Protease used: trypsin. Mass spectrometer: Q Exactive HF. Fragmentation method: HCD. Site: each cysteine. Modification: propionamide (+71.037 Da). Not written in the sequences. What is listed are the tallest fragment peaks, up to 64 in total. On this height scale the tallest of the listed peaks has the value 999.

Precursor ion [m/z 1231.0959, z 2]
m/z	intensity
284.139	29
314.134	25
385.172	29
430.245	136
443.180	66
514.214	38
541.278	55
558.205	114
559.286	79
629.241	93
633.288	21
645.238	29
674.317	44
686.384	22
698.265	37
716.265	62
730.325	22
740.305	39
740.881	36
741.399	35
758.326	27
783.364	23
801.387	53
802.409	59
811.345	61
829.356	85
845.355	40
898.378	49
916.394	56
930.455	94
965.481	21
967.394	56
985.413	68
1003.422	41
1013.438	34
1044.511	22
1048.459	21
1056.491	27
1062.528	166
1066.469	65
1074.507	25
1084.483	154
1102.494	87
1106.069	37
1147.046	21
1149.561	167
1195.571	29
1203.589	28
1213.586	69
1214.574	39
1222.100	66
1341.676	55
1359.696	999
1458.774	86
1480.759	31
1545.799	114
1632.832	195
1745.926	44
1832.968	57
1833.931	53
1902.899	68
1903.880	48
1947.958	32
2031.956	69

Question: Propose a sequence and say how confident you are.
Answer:
* APSEEDSLSSVPISPYKDEPWK: 99%

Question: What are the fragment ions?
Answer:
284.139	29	int(PW)
314.134	25	int(PSE)
385.172	29	b_4
430.245	136	y_3
443.180	66	int(PSEE)
514.214	38	b_5
541.278	55	y_4-H2O
558.205	114	int(PSEED)
559.286	79	y_4
629.241	93	b_6
633.288	21	int(PYKDE)
645.238	29	int(PSEEDS)
674.317	44	y_5
686.384	22	int(PISPYK)
698.265	37	b_7-H2O
716.265	62	b_7
730.325	22	none
740.305	39	none
740.881	36	none
741.399	35	none
758.326	27	none
783.364	23	none
801.387	53	none
802.409	59	y_6
811.345	61	b_8-H2O
829.356	85	b_8
845.355	40	none
898.378	49	b_9-H2O
916.394	56	b_9
930.455	94	none
965.481	21	y_7
967.394	56	none
985.413	68	b_10-H2O
1003.422	41	b_10
1013.438	34	none
1044.511	22	y_8-H2O
1048.459	21	none
1056.491	27	b_20-NH3²⁺
1062.528	166	y_8
1066.469	65	none
1074.507	25	none
1084.483	154	b_11-H2O
1102.494	87	b_11
1106.069	37	none
1147.046	21	y_20²⁺
1149.561	167	y_9
1195.571	29	y_21²⁺
1203.589	28	none
1213.586	69	none
1214.574	39	none
1222.100	66	prec-H2O²⁺
1341.676	55	y_11-H2O
1359.696	999	y_11
1458.774	86	y_12
1480.759	31	none
1545.799	114	y_13
1632.832	195	y_14
1745.926	44	y_15
1832.968	57	y_16
1833.931	53	none
1902.899	68	b_18
1903.880	48	none
1947.958	32	y_17
2031.956	69	b_19